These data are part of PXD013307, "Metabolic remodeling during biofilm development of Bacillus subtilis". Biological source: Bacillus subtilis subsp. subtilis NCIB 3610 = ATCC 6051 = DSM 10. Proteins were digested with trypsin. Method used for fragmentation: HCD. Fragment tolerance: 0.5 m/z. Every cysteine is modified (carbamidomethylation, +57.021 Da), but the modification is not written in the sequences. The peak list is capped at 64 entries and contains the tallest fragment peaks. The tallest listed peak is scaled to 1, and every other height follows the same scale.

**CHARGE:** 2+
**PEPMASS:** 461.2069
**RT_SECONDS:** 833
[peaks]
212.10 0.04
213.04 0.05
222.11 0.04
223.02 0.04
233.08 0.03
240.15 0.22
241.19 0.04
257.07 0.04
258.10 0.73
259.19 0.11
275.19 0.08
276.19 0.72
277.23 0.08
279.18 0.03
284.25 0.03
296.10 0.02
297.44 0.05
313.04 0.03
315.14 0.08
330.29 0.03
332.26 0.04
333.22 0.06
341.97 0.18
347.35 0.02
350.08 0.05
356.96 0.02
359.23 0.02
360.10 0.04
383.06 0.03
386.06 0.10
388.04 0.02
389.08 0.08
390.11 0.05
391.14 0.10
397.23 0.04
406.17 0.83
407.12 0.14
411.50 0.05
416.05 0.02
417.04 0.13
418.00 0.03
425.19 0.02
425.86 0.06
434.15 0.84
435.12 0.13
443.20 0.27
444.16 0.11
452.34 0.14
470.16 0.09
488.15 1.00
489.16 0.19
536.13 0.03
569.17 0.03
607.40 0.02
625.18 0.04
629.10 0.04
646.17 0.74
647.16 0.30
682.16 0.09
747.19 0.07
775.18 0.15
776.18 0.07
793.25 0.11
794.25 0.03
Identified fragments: 276.19 is y(2) | 391.14 is y(3) | 488.15 is y(4) | 625.18 is y(5) | 682.16 is y(6) | 240.15 is b(2) | 434.15 is b(4) | 646.17 is b(6) | 775.18 is b(7) | 258.10 is y(2)-H2O | 470.16 is y(4)-H2O | 793.25 is y(7)-NH3 | 222.11 is b(2)-H2O | 416.05 is b(4)-H2O | 417.04 is b(4)-NH3 | 629.10 is b(6)-NH3 | 212.10 is a(2) | 406.17 is y(7)²⁺ or a(4) | 452.34 is p-H2O²⁺ | 418.00 is b(4)-NH3 M+1 | 435.12 is b(4) M+1 | 489.16 is y(4) M+1 | 647.16 is b(6) M+1 | 776.18 is b(7) M+1 | 794.25 is y(7)-NH3 M+1
Proposed peptide: (pyro)-QQGHPDEK 0.99
Modified residues: cyclisation to pyroglutamate on the N-terminus
Elemental formula: C38H56N12O15
Monoisotopic mass: 920.3988 Da
Share of listed intensity explained: 75%
Bonds covered: 6 of 7
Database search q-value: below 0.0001
Protein: 4-hydroxy-tetrahydrodipicolinate reductase (dapB, P42976)
Protein's organism: Bacillus subtilis
Measured neutral mass: 920.399 Da
Order not fixed by the main ion series: Q1-Q2